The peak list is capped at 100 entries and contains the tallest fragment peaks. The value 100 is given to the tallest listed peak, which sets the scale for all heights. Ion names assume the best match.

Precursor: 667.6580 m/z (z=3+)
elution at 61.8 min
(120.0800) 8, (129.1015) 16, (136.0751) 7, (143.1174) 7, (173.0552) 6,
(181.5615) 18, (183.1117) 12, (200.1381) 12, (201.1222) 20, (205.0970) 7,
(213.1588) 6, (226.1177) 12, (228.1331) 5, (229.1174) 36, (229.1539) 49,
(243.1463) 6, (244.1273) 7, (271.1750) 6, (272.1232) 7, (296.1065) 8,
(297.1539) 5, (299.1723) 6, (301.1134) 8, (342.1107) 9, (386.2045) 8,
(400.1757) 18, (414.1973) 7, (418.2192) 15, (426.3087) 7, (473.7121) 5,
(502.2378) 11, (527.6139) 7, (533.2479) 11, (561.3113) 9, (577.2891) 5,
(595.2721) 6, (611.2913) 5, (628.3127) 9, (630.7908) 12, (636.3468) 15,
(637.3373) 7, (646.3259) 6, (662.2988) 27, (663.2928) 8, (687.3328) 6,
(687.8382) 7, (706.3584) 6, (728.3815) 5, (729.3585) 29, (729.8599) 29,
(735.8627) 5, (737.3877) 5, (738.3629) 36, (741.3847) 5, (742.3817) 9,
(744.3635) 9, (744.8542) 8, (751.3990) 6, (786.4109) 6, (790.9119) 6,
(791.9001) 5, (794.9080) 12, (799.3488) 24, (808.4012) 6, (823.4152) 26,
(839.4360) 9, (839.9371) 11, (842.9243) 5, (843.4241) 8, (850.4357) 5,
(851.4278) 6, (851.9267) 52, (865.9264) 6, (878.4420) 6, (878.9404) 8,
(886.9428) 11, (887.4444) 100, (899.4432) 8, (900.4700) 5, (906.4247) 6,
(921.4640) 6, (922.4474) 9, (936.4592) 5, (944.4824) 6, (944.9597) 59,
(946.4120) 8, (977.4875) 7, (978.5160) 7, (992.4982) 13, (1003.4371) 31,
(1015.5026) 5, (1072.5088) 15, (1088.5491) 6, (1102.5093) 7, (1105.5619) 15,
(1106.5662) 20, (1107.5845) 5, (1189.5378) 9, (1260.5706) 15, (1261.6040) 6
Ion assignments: y1 +W 205.0970 | y3 +GR 418.2192 | y4 +D 533.2479 | y6 +HE 799.3488 | y6^2 400.1757 | y7 +F 946.4120 | y7^2 473.7121 | y8 +G 1003.4371 | y9 +V 1102.5093 | y10 +S 1189.5378 | y10^2 595.2721 | y11 +A 1260.5706 | y11^2 630.7908 | y12^2 +I 687.3328 | y13^2 +N 744.3635 | y14^2 +K 808.4012 | b2 +DG 173.0552 | b3 +V 272.1232 | b6 +NKN 628.3127 | b7 +I 741.3847 | a3 244.1273 | int. NIA 299.1723 | int. NIAS 386.2045 | Imm-F 120.0800 | y12^2 M+1 687.8382
Call: DGVNKNIASVGFHEDGRW (prob. 99%)
Modified residues: none | Chemical formula: C87H129N27O28 | Theoretical neutral mass: 1999.9500 Da | Mass error: +1.1 ppm | Intensity explained: 20% | Protein: Target of rapamycin complex subunit LST8 (MLST8, Q9BVC4) | Protein's organism: Homo sapiens | Observed mass: 1999.952 Da

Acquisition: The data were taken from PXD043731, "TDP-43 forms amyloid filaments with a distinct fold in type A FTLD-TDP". The sample analysed here came from Homo sapiens. Digestion protease: chymotrypsin. Instrument = Orbitrap Eclipse; fragmentation = HCD.